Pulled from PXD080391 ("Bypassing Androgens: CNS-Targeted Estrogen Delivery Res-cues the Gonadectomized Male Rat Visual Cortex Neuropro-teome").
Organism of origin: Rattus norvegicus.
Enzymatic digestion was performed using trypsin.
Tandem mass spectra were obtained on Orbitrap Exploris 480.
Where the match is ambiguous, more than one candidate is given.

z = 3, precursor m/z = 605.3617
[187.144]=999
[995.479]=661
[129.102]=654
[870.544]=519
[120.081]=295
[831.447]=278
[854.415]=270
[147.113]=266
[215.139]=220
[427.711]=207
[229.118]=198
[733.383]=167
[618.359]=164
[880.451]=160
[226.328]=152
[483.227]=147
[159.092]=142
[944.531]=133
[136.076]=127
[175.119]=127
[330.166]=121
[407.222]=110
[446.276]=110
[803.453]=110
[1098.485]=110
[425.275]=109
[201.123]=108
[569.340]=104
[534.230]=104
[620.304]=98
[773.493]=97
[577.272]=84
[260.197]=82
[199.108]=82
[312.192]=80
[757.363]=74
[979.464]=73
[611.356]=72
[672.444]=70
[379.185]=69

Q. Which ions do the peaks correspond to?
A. 147.113 (y1); 260.197 (y2); 446.276 (y3); 672.444 (y5); 773.493 (y6); 870.544 (y7); 831.447 (b7); 944.531 (b8); 129.102 (y1-18); 407.222 (b7-18^2); 803.453 (a7); 312.192 (internal IPT); 425.275 (internal TLIP); 611.356 (internal PTILW); 159.092 (immonium W)

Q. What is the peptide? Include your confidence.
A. VKHDHTLIPTILWLK
Confidence: 99%
Another precursor seems to contribute: TIDFDSLSVGR [z=2] - 175.119 (y1); 215.139 (b2); 330.166 (b3); 618.359 (y6); 733.383 (y7); 880.451 (y8); 995.479 (y9)